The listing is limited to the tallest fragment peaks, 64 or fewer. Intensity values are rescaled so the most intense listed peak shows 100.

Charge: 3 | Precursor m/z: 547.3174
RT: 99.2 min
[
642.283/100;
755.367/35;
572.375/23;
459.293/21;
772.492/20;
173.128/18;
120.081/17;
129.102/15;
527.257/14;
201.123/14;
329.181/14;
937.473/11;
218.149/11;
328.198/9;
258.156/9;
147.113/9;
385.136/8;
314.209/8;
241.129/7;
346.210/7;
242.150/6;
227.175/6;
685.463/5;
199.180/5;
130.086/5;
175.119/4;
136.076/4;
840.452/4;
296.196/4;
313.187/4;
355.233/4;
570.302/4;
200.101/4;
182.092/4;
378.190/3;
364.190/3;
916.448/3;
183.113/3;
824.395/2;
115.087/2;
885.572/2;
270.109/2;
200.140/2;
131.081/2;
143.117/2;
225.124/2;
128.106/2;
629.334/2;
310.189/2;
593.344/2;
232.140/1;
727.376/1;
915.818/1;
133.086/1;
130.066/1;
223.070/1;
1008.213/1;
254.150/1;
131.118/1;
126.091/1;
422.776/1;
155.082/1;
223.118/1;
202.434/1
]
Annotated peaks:
  147.113 y1
  218.149 y2
  346.210 y3
  459.293 y4
  572.375 y5
  685.463 y6
  772.492 y7
  885.572 y8
  258.156 b2
  527.257 b5
  642.283 b6
  755.367 b7
  378.190 b7^2+
  129.102 y1-18
  130.086 y1-17
  200.140 y2-18
  201.123 y2-17
  328.198 y3-18
  329.181 y3-17
  241.129 b2-17
  937.473 b9-18
  727.376 a7
  155.082 int. PG
  199.180 int. II-28
  200.101 int. QA
  227.175 int. II
  242.150 int. LQ
  270.109 int. PGD
  296.196 int. IIS-18
  313.187 int. LQA
  314.209 int. IIS
  355.233 int. LLQ
  385.136 int. PGDD
Putative peptide: TRPGDDIISLLLQAK
Estimated probability: 99%
Modifications: none
Elemental formula: C72H126N20O23
Theoretical neutral mass: 1638.9305 Da
Precursor error: -0.1 ppm

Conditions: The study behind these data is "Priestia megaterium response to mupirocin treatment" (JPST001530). The origin of the sample is Priestia megaterium NBRC 15308 = ATCC 14581. Sample details: strain: NBRC 15308 (ATCC 14581). Digestion: trypsin. The instrument was Q Exactive.